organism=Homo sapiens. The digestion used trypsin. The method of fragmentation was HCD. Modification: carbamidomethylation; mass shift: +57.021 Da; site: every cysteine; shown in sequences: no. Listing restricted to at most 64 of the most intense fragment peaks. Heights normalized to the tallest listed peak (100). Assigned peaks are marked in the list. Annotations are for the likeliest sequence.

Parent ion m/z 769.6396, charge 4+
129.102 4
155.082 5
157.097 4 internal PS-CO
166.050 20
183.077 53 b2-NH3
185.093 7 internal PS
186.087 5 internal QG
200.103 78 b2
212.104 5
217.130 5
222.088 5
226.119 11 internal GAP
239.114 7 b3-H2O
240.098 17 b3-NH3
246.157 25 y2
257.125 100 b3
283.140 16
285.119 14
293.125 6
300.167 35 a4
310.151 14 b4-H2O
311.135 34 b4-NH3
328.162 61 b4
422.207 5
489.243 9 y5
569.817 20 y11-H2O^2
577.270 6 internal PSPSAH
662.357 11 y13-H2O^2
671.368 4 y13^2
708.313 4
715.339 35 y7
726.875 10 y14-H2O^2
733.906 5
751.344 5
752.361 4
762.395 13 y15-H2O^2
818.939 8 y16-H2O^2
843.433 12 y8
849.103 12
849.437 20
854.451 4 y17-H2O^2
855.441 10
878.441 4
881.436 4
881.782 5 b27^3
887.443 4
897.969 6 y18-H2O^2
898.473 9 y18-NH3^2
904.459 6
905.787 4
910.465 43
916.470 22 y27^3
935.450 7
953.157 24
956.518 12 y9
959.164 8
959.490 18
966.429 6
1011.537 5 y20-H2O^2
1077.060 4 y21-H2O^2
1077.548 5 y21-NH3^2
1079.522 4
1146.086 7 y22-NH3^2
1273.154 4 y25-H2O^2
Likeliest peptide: AQGAPSPSAHMNLSALAEGQTVLKPEGGEAR isolated at M+1
Certainty: more likely than not
Alternative assignments: AQGAPSPSAHMN(deam)LSALAEGQTVLKPEGGEAR (less likely)